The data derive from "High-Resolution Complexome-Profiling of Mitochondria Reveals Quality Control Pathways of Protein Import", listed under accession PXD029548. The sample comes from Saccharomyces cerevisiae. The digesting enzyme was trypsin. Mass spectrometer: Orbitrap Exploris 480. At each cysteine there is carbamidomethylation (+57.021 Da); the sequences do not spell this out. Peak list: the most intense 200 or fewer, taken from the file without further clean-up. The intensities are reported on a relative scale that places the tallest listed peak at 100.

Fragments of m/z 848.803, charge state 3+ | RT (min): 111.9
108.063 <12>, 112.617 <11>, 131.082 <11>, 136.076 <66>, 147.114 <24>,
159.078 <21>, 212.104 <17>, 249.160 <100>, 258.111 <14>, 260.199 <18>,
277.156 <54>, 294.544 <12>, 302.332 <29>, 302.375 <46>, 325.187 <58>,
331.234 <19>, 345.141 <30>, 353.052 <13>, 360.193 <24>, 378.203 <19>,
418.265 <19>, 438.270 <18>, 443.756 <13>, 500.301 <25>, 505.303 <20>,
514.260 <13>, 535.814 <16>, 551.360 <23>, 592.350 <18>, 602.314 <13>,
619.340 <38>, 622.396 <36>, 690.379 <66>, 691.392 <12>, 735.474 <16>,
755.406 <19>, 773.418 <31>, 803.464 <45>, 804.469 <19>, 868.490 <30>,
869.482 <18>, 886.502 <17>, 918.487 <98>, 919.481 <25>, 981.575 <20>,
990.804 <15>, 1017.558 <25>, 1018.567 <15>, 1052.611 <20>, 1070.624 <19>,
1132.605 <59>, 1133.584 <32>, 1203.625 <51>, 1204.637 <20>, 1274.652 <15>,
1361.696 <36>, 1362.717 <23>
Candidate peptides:
1) YLTAPNIILAISAADVDLANSSALK, probability 99%
Modifications: none
Chemical formula: C114H190N28O37
Calculated mass: 2543.3847 Da
Backbone bonds with an ion: 18 of 24
Protein's organism: Saccharomyces cerevisiae
Measured neutral mass: 2543.387 Da
Order not shown by the fragments: Y1-L2, A4-I7, L9-A10, A14-D15
Interpreted peaks: 249.160: a2, 918.487: y9, 136.076: imm(Y), 690.379: y7, 325.187: internal-PNI, 277.156: b2, 1203.625: y12, 803.464: y8, 619.340: y6, 1361.696: y14, 622.396: internal-PNIILA, 773.418: b7, 868.490: b8-H2O, 345.141: internal-SAAD, 1017.558: y10, 147.114: y1, 360.193: b3-H2O, 159.078: internal-SA, 505.303: y5, 1052.611: b10-H2O, 1204.637: y12 13C, 981.575: b9-H2O, 331.234: y3, 418.265: y4, 804.469: y8 13C, 1070.624: b10, 378.203: b3, 755.406: b7-H2O, 260.199: y2, 438.270: internal-PNII, 869.482: b8-NH3, 212.104: internal-PN, 886.502: b8, 1274.652: y13, 1018.567: y10 13C, 602.314: y12(2+), 131.082: internal-SA-CO